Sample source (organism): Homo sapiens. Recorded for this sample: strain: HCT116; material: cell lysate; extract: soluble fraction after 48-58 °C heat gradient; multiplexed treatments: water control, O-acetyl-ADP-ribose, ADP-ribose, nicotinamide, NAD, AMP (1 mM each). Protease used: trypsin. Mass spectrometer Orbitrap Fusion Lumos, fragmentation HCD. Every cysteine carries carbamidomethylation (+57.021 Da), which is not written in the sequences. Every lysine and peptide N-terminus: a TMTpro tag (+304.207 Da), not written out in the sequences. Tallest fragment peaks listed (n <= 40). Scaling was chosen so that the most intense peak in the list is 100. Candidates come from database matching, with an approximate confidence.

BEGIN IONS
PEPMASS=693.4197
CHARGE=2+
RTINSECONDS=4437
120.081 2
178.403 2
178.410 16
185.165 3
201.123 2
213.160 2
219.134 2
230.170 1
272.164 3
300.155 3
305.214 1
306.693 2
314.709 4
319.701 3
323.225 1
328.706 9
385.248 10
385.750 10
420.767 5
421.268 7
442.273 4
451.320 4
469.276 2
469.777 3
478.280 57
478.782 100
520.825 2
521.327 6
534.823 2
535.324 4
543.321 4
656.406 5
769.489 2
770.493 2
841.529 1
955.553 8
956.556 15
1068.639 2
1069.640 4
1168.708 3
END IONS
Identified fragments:
y2-H2O 201.123
y2 219.134
internal LAD 300.155
tag ion 305.214
b5++ 420.767
b1 442.273
b6-H2O++ 469.276
b6++ 478.280
b7++ 534.823
b2 543.321
b3 656.406
b4 769.489
b6 955.553
b7 1068.639
Match: HTILADIVIS
Confidence: 99%
PTMs: only the fixed ones
Molecular formula: C57[13C]7H109N13[15N]2O18
Error: -0.2 ppm
Matched intensity: 31%
Bonds covered: 8 of 9
Protein's organism: Homo sapiens
Precursor neutral mass: 1384.825 Da
Residues the ladder does not order: I9-S10